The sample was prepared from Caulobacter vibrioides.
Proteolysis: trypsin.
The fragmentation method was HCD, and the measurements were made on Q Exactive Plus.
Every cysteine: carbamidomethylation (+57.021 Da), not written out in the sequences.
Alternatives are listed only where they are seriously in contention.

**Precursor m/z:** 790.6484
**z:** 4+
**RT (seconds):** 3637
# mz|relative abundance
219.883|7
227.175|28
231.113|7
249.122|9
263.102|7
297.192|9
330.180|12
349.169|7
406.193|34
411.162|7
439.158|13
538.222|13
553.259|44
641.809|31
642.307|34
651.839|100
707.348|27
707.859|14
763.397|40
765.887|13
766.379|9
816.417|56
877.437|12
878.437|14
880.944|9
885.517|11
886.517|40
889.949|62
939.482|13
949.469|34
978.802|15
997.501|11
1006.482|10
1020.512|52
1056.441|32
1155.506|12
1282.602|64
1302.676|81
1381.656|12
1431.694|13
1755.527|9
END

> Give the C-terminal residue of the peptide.
Lysine [K].

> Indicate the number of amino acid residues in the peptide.
It contains 30 residues.

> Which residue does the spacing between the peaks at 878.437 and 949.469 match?
gap=71.032; residue=alanine (A); residue mass=71.037

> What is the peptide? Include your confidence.
LLDEGHVGGAAFDVFTVEPAKENPLFGSDK
Probability correct: 0.99
Other contenders: none in contention

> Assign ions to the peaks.
b_2	227.175
internal FT-H2O	231.113
internal FT	249.122
internal FD	263.102
internal PAK	297.192
y_3	349.169
y_4	406.193
internal DEGH	439.158
y_5	553.259
b_13^2	641.809
b_13^2 M+1	642.307
y_12^2	651.839
y_13-H2O^2	707.348
y_7	763.397
y_14^2	765.887
y_15^2	816.417
y_8	877.437
b_9	878.437
y_16-H2O^2	880.944
y_16^2	889.949
y_17^2	939.482
b_10	949.469
y_9	1006.482
b_11	1020.512
b_13	1282.602
y_12	1302.676
b_14	1381.656
y_13	1431.694

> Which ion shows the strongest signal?
The peak at m/z 651.839 is assigned to y_12^2, which represents the last 12 residues (PAKENPLFGSDK), charge 2+.

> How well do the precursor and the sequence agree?
By calculation the m/z is 790.6463, which means an error of +2.7 ppm.